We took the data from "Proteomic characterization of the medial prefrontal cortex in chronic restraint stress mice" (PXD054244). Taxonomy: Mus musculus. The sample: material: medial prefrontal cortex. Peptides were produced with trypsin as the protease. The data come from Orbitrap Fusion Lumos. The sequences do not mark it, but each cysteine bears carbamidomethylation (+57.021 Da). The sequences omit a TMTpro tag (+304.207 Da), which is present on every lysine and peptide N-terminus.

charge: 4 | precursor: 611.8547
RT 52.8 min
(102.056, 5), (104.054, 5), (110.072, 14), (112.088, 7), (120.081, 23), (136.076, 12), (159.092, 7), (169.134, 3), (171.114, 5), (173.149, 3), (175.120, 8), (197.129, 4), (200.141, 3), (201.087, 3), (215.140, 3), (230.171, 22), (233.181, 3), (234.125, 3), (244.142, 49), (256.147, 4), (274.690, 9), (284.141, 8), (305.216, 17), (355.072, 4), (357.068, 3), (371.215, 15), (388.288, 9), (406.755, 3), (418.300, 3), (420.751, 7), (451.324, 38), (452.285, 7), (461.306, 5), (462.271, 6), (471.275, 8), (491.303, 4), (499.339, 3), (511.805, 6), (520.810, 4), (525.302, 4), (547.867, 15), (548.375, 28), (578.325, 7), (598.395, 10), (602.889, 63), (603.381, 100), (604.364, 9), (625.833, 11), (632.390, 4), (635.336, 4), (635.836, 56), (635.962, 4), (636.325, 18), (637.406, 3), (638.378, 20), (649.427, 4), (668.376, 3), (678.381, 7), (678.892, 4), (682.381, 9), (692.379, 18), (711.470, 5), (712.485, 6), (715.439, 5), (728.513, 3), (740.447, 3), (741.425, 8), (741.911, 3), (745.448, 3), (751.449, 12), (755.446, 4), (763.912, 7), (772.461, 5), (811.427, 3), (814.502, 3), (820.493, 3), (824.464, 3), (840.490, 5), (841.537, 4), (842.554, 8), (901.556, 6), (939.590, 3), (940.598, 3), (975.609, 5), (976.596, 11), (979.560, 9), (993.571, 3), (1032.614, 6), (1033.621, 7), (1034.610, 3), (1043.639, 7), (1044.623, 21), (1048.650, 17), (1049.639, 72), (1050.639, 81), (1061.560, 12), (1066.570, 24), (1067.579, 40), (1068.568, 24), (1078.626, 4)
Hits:
- GLEHVTVDDLVAEITPK (secure)
Modified residues: only the fixed ones
Theoretical neutral mass: 2443.3819 Da
Intensity explained: 25%
Bond coverage: 12 of 16
Species: Mus musculus
Measured neutral mass: 2443.390 Da
Labelled peaks: 102.056 (immonium E); 110.072 (immonium H); 274.690 (y2^2+); 305.216 (tag ion); 371.215 (b4^2+); 420.751 (b5^2+); 451.324 (y1); 462.271 (b6-H2O^2+); 471.275 (b6^2+); 511.805 (b7-H2O^2+); 520.810 (b7^2+); 548.375 (y2); 578.325 (b8^2+); 604.364 (b3); 632.390 (y3-NH3); 635.836 (b9^2+); 649.427 (y3); 692.379 (b10^2+); 741.425 (b4); 741.911 (b11^2+); 840.490 (b5); 1043.639 (y7-H2O); 1044.623 (y7-NH3)